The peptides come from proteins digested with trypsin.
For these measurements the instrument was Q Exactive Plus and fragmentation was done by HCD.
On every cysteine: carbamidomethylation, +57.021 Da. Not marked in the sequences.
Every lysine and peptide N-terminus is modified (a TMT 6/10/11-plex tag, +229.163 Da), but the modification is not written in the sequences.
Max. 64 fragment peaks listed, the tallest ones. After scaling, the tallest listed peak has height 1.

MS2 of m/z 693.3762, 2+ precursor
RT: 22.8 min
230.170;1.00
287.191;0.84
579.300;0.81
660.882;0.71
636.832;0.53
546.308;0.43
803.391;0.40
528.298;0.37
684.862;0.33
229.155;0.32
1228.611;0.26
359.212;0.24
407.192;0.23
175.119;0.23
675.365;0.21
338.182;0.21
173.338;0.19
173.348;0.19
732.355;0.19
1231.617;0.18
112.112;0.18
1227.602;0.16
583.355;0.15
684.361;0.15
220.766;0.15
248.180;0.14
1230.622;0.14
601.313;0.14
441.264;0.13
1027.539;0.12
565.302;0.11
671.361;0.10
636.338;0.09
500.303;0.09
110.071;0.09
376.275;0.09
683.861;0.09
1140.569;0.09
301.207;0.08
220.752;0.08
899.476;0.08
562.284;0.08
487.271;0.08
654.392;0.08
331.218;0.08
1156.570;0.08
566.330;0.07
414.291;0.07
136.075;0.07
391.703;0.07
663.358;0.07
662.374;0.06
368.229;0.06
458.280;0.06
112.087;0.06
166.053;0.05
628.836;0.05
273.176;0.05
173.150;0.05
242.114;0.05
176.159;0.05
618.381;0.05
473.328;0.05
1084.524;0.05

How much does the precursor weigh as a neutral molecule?
That works out to 1384.738 Da: (m/z − 1.00728) × 2.

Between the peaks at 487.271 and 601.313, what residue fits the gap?
With a residue mass of 114.043, asparagine (N) matches the gap of 114.042.

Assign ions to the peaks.
imm R-NH3 (112.09), y_2 (229.16), tag ion (230.17), a_1 (331.22), b_1 (359.21), y_3-NH3 (368.23), b_2 (487.27), y_5-NH3 (566.33), b_8++ (579.30), y_5 (583.36), b_3 (601.31), y_6 (654.39), precursor-H2O++ (684.36), precursor-NH3++ (684.86), b_4 (732.36), b_5 (803.39), y_8 (899.48), y_9 (1027.54), b_8-NH3 (1140.57)

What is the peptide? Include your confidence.
1. EQNMAPTRPL (confidence 99%)

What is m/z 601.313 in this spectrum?
m/z 601.313 corresponds to b_3, i.e. the first 3 residues (EQN), charge 1+.